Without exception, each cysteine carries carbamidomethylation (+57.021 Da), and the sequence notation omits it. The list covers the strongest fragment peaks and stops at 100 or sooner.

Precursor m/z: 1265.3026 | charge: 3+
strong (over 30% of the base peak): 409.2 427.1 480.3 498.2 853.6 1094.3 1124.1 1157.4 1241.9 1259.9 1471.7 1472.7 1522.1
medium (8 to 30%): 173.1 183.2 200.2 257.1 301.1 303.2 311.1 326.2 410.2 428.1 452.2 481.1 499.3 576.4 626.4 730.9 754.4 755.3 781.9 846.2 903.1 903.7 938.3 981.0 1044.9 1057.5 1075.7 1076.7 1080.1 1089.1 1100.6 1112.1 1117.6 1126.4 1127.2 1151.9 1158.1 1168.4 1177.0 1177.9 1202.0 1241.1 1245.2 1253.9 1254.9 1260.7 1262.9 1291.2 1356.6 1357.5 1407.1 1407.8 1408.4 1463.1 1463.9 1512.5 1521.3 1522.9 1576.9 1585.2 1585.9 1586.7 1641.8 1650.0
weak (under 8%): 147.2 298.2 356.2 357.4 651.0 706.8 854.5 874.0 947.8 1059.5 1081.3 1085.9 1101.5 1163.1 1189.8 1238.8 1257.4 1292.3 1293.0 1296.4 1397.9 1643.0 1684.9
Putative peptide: [Gln->pyro-Glu]-QDVTAQQVETMVETYKGVIETGGGTIEKIESWGVK - 99%
Elemental formula: C166H265N41O58S | Calculated mass: 3792.8768 Da | Mass error: +2.4 ppm | Intensity explained: 45% | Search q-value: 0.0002 | Protein: Small ribosomal subunit protein bS6 (rpsF, A9W8G4) | Residues: 12-46
Ions assigned:
- 480.3: b5-H2O
- 409.2: b4-H2O
- 1157.4: y32^3
- 427.1: b4
- 853.6: b8
- 1471.7: y27^2
- 498.2: b5
- 754.4: b7
- 846.2: y16^2
- 1241.1: y23^2
- 1407.1: y26^2
- 1356.6: y25^2
- 1044.9: y20^2
- 1585.2: y29^2
- 576.4: y5
- 1177.0: y22^2
- 1126.4: y21^2
- 730.9: y14^2
- 626.4: b6
- 326.2: b3
- 481.1: b5-H2O 13C
- 499.3: b5 13C
- 1075.7: y9
- 755.3: b7 13C
- 303.2: y3
- 1076.7: y9 13C
- 428.1: b4 13C
- 298.2: a3
- 854.5: b8 13C
- 147.2: y1
- 1397.9: y26-H2O^2

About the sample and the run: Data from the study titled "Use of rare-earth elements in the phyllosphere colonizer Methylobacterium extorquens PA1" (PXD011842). Sample: Methylorubrum extorquens PA1. Protease: trypsin. The measurements used Orbitrap Fusion as the mass spectrometer and HCD for fragmentation. Fragment m/z values are accurate only to about 0.5.